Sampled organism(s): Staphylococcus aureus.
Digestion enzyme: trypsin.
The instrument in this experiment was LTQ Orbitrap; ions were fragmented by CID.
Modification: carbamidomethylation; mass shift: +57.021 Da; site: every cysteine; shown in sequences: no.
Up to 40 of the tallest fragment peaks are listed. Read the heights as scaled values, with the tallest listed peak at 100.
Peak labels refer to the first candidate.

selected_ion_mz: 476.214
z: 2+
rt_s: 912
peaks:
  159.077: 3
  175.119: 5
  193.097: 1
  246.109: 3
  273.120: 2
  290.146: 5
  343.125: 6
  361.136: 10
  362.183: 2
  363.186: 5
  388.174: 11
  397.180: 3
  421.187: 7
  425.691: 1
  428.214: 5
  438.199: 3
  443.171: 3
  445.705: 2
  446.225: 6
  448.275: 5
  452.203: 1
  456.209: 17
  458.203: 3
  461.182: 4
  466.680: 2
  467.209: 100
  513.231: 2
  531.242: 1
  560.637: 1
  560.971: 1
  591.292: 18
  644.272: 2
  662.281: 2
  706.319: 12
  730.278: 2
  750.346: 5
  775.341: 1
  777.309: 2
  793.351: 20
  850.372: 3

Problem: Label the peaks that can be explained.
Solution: {"175.119": "y1 +R", "290.146": "y2 +D", "421.187": "y3 +M", "591.292": "y5 +LG", "706.319": "y6 +D", "793.351": "y7 +S", "397.180": "y7^2+", "850.372": "y8 +G", "425.691": "y8^2+", "159.077": "b2 +TG", "246.109": "b3 +S", "361.136": "b4 +D", "531.242": "b6 +LG", "662.281": "b7 +M", "777.309": "b8 +D", "273.120": "y2-NH3", "461.182": "y4-NH3", "775.341": "y7-H2O", "388.174": "y7-H2O^2+", "343.125": "b4-H2O", "456.209": "b5-H2O", "513.231": "b6-H2O", "644.272": "b7-H2O", "467.209": "p-H2O^2+"}

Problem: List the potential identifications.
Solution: TGSDLGMDR, secure, 99%

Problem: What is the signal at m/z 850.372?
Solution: What appears at m/z 850.372 is y8, namely the last 8 residues (GSDLGMDR), charge 1+.

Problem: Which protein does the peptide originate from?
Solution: Uridylate kinase (pyrH, P65935), residues 63 to 71.